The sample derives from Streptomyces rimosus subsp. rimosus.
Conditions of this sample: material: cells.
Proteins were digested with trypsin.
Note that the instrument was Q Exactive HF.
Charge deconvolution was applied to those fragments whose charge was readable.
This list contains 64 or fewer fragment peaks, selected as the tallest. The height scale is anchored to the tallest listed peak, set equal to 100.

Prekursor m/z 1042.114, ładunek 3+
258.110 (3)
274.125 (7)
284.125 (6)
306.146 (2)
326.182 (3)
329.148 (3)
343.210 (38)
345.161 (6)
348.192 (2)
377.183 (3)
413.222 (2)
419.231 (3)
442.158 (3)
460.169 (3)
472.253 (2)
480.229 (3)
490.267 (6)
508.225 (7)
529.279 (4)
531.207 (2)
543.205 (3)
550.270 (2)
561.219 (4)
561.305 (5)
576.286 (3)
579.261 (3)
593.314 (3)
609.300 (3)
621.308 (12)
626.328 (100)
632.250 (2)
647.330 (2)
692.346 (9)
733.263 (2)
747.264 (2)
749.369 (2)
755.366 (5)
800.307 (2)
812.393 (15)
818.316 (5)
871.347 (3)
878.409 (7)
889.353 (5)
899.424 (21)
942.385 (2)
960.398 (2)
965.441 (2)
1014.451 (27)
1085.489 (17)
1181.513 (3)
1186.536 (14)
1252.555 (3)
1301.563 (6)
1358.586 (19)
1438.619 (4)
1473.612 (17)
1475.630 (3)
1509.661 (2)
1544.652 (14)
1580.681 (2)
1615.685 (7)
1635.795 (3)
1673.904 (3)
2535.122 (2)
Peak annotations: internal AGE = 258.110, b3 = 274.125, internal GEP = 284.125, internal AAY = 306.146, y3-NH3 = 326.182, internal AGEA = 329.148, y3 = 343.210, b4 = 345.161, internal AYL = 348.192, internal AAYL = 419.231, y4 = 472.253, a5 = 480.229, b5 = 508.225, y5 = 529.279, a6 = 593.314, y6-NH3 = 609.300, b6 = 621.308, y6 = 626.328, b7 = 692.346, b8 = 749.369, y7 = 755.366, y8 = 812.393, b9 = 878.409, y9 = 899.424, b10 = 965.441, y10 = 1014.451, y11 = 1085.489, b12 = 1181.513, y12 = 1186.536, b13 = 1252.555, y13 = 1301.563, y14 = 1358.586, b15 = 1438.619, y15 = 1473.612, b16 = 1509.661, y16 = 1544.652, b17 = 1580.681, y17 = 1615.685
Interpretation: AMAAYLAGESTDAGEAAADGDTADSGEPGEPAR
Match confidence: confident, 99%
PTMs: none | Molecular formula: C126H194N36O55S | Calculated monoisotopic mass: 3123.3211 Da | Explained intensity: 84% | Bond coverage: 26 of 32 | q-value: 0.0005 | Species: Streptomyces rimosus | Measured neutral mass: 3123.320 Da